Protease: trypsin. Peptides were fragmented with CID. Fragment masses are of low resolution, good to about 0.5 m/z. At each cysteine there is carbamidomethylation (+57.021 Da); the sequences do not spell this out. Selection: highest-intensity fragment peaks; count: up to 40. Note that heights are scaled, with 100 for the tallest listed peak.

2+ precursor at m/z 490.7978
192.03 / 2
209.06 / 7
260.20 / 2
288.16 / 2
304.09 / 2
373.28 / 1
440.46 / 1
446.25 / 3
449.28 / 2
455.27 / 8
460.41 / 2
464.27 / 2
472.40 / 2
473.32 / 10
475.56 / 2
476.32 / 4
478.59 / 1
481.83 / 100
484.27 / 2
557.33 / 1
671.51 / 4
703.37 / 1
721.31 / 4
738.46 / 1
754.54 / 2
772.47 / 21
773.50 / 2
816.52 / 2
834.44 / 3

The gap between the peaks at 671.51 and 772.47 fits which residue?
Between the peaks lies a gap of 100.96, matching threonine (T), for which the residue mass is 101.05.

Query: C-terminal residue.
Lysine, written K.

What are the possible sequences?
AHTNIALIK
Match probability: 0.99

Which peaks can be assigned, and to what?
m/z 260.20: y2
m/z 373.28: y3
m/z 671.51: y6
m/z 772.47: y7
m/z 455.27: y8^2
m/z 209.06: b2
m/z 721.31: b7
m/z 834.44: b8
m/z 446.25: y8-18^2
m/z 481.83: prec-18^2
m/z 773.50: y7+i